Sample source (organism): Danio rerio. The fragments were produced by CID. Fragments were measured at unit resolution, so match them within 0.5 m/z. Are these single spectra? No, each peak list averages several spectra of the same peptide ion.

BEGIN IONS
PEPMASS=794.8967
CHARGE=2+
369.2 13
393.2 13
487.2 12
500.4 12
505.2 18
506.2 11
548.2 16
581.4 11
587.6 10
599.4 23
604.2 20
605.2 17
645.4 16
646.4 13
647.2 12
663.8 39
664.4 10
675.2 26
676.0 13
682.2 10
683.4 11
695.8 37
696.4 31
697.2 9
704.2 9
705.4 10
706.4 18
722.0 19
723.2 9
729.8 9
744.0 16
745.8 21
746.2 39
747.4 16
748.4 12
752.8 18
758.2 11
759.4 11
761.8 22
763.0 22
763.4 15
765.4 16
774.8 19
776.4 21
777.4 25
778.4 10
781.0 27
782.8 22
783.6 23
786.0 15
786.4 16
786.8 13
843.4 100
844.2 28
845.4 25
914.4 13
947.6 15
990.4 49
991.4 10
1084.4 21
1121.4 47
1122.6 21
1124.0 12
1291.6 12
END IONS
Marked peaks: 505.2 = y4 | 604.2 = y5 +V | 675.2 = y6 +A | 746.2 = y7 +A | 990.4 = y9 +M(ox)P | 1121.4 = y10 +M | 1291.6 = y12 +GL | 695.8 = y13++ +V | 599.4 = b6 | 914.4 = b9 +M(ox)PA | 1084.4 = b11 +AV | 581.4 = b6-H2O | 843.4 = y8 or b8 | 786.0 = parent-H2O++ | 991.4 = y9 iso1 | 1122.6 = y10 iso1
Rank 1: VVVGLMM(ox)PAAVYDAH
Confidence in the match: near certain
Formula: C71H113N17O20S2; Order not fixed by the main ion series: G4-L5, M7-P8, Y12-H15